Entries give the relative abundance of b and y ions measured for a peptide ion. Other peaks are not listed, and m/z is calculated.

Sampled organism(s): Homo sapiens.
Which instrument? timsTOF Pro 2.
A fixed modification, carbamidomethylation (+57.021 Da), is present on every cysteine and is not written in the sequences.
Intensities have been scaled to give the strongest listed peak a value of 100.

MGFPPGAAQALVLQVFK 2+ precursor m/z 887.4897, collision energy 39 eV
336.14 85 b3
733.46 100 y6
846.54 15 y7
1116.68 51 y10
1244.74 28 y12
1253.67 28 b13
1341.79 17 y13

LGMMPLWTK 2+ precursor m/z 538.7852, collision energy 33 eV
434.24 96 y3
530.25 63 b5
547.32 47 y4
644.38 100 y5
775.42 67 y6
906.46 54 y7
930.46 24 b8
963.48 49 y8

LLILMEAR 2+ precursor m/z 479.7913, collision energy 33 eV
227.18 62 b2
246.16 27 y2
375.20 48 y3
506.24 99 y4
619.32 90 y5
732.41 100 y6
845.49 27 y7

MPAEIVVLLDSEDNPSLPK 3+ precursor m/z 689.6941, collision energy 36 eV
429.18 64 b4
541.33 15 y5
542.26 28 b5
641.33 37 b6
655.38 100 y6
740.40 60 b7
763.41 45 y14^2+
853.49 23 b8
986.48 21 y9
1101.51 27 y10
1214.59 21 y11

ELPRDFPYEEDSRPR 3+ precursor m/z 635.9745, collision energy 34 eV
258.16 97 y4^2+
272.17 62 y2
380.19 66 y6^2+
428.22 100 b7^2+
444.71 61 y7^2+
509.75 42 b8^2+
515.30 38 y4
574.27 7 b9^2+
574.77 48 y9^2+
611.31 60 b5
630.33 19 y5
648.30 70 y10^2+
758.38 33 b6
759.37 24 y6
832.39 56 y13^2+
888.42 43 y7
1018.50 40 b8
1051.48 26 y8
1147.54 38 b9
1148.53 6 y9
1391.61 19 b11